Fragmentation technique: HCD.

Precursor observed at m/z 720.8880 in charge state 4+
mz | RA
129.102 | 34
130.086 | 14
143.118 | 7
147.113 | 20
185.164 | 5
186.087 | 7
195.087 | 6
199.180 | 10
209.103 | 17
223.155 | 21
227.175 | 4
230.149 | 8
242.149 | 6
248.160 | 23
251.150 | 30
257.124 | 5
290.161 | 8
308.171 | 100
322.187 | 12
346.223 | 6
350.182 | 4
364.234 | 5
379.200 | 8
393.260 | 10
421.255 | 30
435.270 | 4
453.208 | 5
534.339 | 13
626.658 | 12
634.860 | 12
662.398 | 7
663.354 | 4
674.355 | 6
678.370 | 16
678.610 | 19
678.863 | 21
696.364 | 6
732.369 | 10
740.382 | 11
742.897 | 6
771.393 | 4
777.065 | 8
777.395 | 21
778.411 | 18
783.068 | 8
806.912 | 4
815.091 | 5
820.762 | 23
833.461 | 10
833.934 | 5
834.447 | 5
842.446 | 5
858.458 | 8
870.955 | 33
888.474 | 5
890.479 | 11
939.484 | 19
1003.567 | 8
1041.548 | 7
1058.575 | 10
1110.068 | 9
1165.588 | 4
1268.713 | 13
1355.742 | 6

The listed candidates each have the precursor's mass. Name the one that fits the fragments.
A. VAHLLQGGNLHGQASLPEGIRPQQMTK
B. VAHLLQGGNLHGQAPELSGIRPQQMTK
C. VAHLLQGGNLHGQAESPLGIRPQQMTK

Answer: C
Matches among the b and y ions: 24 for A, 24 for B and 29 for C.

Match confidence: 99%
Fragment matches: 129.102 (y1-H2O), 130.086 (y1-NH3), 143.118 (a2), 147.113 (y1), 186.087 (internal QG), 195.087 (internal HG), 199.180 (internal LL-CO), 209.103 (internal AH), 223.155 (internal HL-CO), 227.175 (internal LL), 230.149 (y2-H2O), 242.149 (internal LQ), 248.160 (y2), 251.150 (internal HL), 257.124 (internal QQ), 290.161 (b3-H2O), 308.171 (b3), 322.187 (internal AHL), 364.234 (internal HLL), 379.200 (y3), 393.260 (a4), 421.255 (b4), 435.270 (internal AHLL), 534.339 (b5), 626.658 (y17^3), 634.860 (y11^2), 662.398 (b6), 663.354 (b13^2), 678.370 (y12^2), 732.369 (y6), 740.382 (y21^3), 742.897 (y13^2), 778.411 (y14^2), 783.068 (y22^3), 806.912 (b16^2), 820.762 (y23^3), 833.934 (y15-NH3^2), 842.446 (y15^2), 858.458 (y24^3), 870.955 (y16^2), 888.474 (y7), 890.479 (b9), 939.484 (y17^2), 1003.567 (b10), 1041.548 (y9-NH3), 1058.575 (y9), 1110.068 (y21^2), 1165.588 (y22-NH3^2), 1268.713 (y11), 1355.742 (y12)